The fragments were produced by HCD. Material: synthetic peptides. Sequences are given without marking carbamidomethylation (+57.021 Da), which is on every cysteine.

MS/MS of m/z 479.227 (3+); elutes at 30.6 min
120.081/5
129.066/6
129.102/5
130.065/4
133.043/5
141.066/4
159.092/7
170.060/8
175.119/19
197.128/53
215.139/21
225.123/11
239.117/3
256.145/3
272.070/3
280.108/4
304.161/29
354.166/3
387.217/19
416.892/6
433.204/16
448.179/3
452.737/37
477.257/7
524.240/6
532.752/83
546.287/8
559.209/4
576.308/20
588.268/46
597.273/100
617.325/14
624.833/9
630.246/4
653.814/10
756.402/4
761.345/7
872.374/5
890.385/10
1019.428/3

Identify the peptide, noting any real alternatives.
ELECMRALEER
How sure: 99%

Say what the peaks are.
y9(2+) at 597.27; y8(2+) at 532.75; y9-H2O(2+) at 588.27; y7(2+) at 452.74; y2 at 304.16; a2 at 215.14; y1 at 175.12; y6(2+) at 387.22; y3 at 433.20; y5 at 617.33; b2-H2O at 225.12; b7 at 890.39; y10(2+) at 653.81; y4 at 546.29; y8-NH3(2+) at 524.24; b7-H2O at 872.37; imm. C(cam) at 133.04; y6-NH3 at 756.40; b3-H2O at 354.17; int(CMR) at 448.18